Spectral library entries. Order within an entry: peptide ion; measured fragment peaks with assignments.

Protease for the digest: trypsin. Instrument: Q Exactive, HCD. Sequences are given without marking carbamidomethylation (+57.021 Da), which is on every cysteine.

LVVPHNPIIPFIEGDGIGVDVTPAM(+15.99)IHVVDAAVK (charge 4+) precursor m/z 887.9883
[120.081,19] [imm F], [129.102,20] [y1-H2O], [130.087,15] [y1-NH3], [136.075,25], [147.113,22] [y1]
[171.113,10] [GI internal], [175.119,13], [183.149,10], [185.165,21] [a2], [187.108,12] [VD-CO internal]
[213.159,24] [b2], [215.103,13] [VD internal], [217.133,29] [PF-CO internal], [235.119,15] [PH internal], [243.134,9] [IE internal]
[245.127,57] [PF internal], [246.182,11] [y2], [262.152,10], [272.123,27] [GVD internal], [316.147,9] [DVT internal]
[341.108,10], [349.161,28] [PHN internal], [358.212,23] [IPF internal], [371.190,10] [GVDV internal], [388.250,23] [y4]
[421.766,10], [472.244,14], [487.253,22] [PFIE internal], [499.192,17], [503.282,11] [y5]
[517.205,13], [540.832,10] [b10(2+)], [559.300,15] [PHNPI internal], [601.846,18] [y12-CH4SO(2+)], [602.354,23] [y6]
[633.845,83] [y12(2+)], [652.372,9] [y13-CH4SO(2+)], [659.296,22], [660.388,26] [b6], [672.384,37] [PHNPII internal]
[684.376,28] [y13(2+)], [685.365,10], [701.414,13] [y7], [716.325,14], [777.365,11]
[791.420,20] [y15(2+)], [829.422,10], [837.461,9] [y17-CH4SO(2+)], [838.473,25] [y8], [850.444,9]
[869.458,35] [y17(2+)], [870.513,28] [b8], [879.428,10], [983.604,100] [b9], [985.594,13]
[1009.037,24], [1009.526,9], [1021.508,12], [1202.690,27] [y12-CH4SO], [1227.713,17] [b11]
[1266.683,51] [y12], [1268.677,12], [1340.792,12] [b12], [1367.725,15] [y13]
Confidence: 99%

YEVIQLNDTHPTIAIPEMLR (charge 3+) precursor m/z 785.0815
[110.071,10] [imm H], [120.081,7], [129.103,3], [136.076,48] [imm Y], [143.118,2]
[147.112,4], [175.119,9] [y1], [185.165,12] [VI-CO internal], [195.099,4], [201.123,4] [EV-CO internal]
[202.085,3], [213.159,5] [VI internal], [225.124,3], [229.117,3] [EV internal], [235.120,2] [HP internal]
[239.114,7] [TH internal], [242.149,10] [IQ internal], [249.160,2], [265.118,43] [a2], [288.204,3] [y2]
[293.112,100] [b2], [323.176,3] [y5(2+)], [341.216,6] [VIQ internal], [392.181,30] [b3], [419.245,5] [y3]
[468.180,3] [NDTH internal], [477.271,2], [553.270,6], [570.826,3] [y10(2+)], [581.267,3]
[628.316,6] [y5-NH3], [630.351,4] [y11-H2O(2+)], [639.355,6] [y11(2+)], [645.338,32] [y5], [664.307,3]
[689.879,3] [y12(2+)], [691.324,3], [692.294,5], [693.313,3], [709.329,3]
[747.379,2], [758.422,5] [y6], [804.409,8] [y14(2+)], [822.405,4], [829.457,12] [y7]
[860.956,13] [y15(2+)], [907.465,5], [915.964,6], [916.475,22] [y16-NH3(2+)], [924.984,9] [y16(2+)]
[925.472,5], [942.539,4] [y8], [963.478,3], [964.497,3], [981.523,9] [y17(2+)]
[1031.055,6] [y18(2+)], [1043.587,3] [y9], [1140.643,70] [y10], [1142.628,12], [1187.606,3]
[1204.649,3], [1277.700,6] [y11], [1278.683,4], [1378.750,4] [y12]
Confidence: 99%

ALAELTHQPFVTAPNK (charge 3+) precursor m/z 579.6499
[110.072,12] [imm H], [120.081,10] [imm F], [129.102,14] [y1-H2O], [136.076,6], [147.113,8] [y1]
[149.045,4], [157.133,100] [a2], [159.092,5], [167.056,13], [173.092,6] [TA internal]
[175.119,6], [185.128,52] [b2], [185.164,18], [199.181,4], [201.087,13] [AE internal]
[201.123,4] [VT internal], [212.103,13] [PN internal], [213.160,6], [214.118,5], [230.113,5]
[239.093,5], [239.116,4], [242.150,5], [245.129,5] [PF internal], [249.097,4]
[256.165,8] [b3], [261.154,9] [y2], [266.124,13] [HQ internal], [270.181,7], [299.059,6]
[306.145,8], [314.172,6] [LAE internal], [340.198,7] [y3-H2O], [341.182,7] [y3-NH3], [341.218,6]
[355.070,7], [357.067,12], [358.208,60] [y3], [367.171,7] [THQ internal], [418.996,5]
[429.245,14] [y4], [475.007,5], [480.255,6] [LTHQ internal], [498.267,8], [516.284,6] [PFVTA internal]
[524.282,4], [530.292,15] [y5], [552.278,9], [569.302,6], [609.299,6]
[629.361,7] [y6], [642.357,11], [680.337,20], [706.352,14], [755.434,4]
[776.904,6] [y14(2+)], [777.410,8] [y14(2+) iso1], [819.436,5], [864.454,6] [b8], [873.482,33] [y8]
[883.502,14], [947.493,12], [984.514,7] [y9-NH3], [1001.535,5] [y9]
Confidence: 99%

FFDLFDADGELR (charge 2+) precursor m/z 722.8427
[120.081,100] [imm F], [129.102,2], [136.075,1], [158.092,1] [y1-NH3], [159.076,1] [DA-CO internal]
[175.119,10] [y1], [187.071,2] [DA internal], [201.123,6] [DL-CO internal], [229.118,4] [DL internal], [233.165,2] [LF-CO internal]
[235.107,1] [FD-CO internal], [261.159,2] [LF internal], [263.102,6] [FD internal], [267.149,48] [a2], [271.177,2] [y2-NH3]
[272.171,2], [288.202,14] [y2], [295.144,16] [b2], [300.155,1] [GEL internal], [301.857,1]
[302.098,1] [DAD internal], [338.187,1], [376.187,6] [FDL internal], [410.170,48] [b3], [449.166,1] [FDAD internal]
[474.266,30] [y4], [488.162,1], [495.260,3] [a4], [512.219,2], [523.254,2] [b4]
[572.263,1] [y5-NH3], [589.295,6] [y5], [660.330,29] [y6], [758.336,2] [y7-NH3], [775.357,30] [y7]
[904.414,1] [y8-H2O], [905.405,1] [y8-NH3], [922.425,34] [y8], [1035.508,14] [y9], [1133.521,2]
[1150.536,28] [y10], [1297.612,2] [y11]
Confidence: 99%